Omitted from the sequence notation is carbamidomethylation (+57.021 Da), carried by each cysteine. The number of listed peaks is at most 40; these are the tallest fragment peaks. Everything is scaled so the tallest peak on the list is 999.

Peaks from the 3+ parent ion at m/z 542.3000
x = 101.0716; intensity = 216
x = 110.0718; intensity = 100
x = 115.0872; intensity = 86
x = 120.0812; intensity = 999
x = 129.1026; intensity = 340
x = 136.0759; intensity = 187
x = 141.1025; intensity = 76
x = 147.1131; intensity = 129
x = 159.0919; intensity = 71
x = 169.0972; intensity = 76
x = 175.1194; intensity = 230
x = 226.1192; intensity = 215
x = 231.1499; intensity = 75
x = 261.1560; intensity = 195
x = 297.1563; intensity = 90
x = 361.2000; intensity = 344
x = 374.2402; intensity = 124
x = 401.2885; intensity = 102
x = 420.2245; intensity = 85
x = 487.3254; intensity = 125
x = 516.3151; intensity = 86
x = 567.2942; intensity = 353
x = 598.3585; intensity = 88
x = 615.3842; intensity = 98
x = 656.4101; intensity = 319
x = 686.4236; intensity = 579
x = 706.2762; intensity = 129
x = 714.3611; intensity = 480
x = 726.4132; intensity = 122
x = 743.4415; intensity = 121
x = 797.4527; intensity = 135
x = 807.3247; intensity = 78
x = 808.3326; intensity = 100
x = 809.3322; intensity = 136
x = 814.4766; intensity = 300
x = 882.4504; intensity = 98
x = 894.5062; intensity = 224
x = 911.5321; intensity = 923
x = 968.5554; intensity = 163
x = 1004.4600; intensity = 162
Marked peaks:
101.0716 → immonium Q
120.0812 → immonium F
129.1026 → y(1)-H2O
136.0759 → immonium Y
141.1025 → int PA-CO
147.1131 → y(1)
169.0972 → int PA
261.1560 → y(2)
297.1563 → int PAQ
374.2402 → y(3)
420.2245 → b(3)
487.3254 → y(4)
567.2942 → b(4)
598.3585 → y(5)-NH3
615.3842 → y(5)
714.3611 → b(5)
726.4132 → y(6)-NH3
743.4415 → y(6)
797.4527 → y(7)-NH3
814.4766 → y(7)
882.4504 → b(7)
894.5062 → y(8)-NH3
911.5321 → y(8)
Suggested sequence: KYQFFPAQQLLNK (confidence 0.99)
PTMs: none
Molecular formula: C78H117N19O19
Monoisotopic mass: 1623.8773 Da
Precursor mass error: +0.5 ppm
Intensity explained: 65%
Bonds covered: 10 of 12
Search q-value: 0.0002
Measured neutral mass: 1623.878 Da
Residues whose order the peaks leave open: K1-Q3

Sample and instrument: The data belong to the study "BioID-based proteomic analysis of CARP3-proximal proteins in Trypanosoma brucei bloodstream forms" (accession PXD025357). Species of origin: Trypanosoma brucei. Sample details: material: cells; time: bloodstream form. Cleaved with trypsin. Instrument | Q Exactive. Peaks come from MaxQuant's processed lists, in which most multiply charged fragments are given as 1+.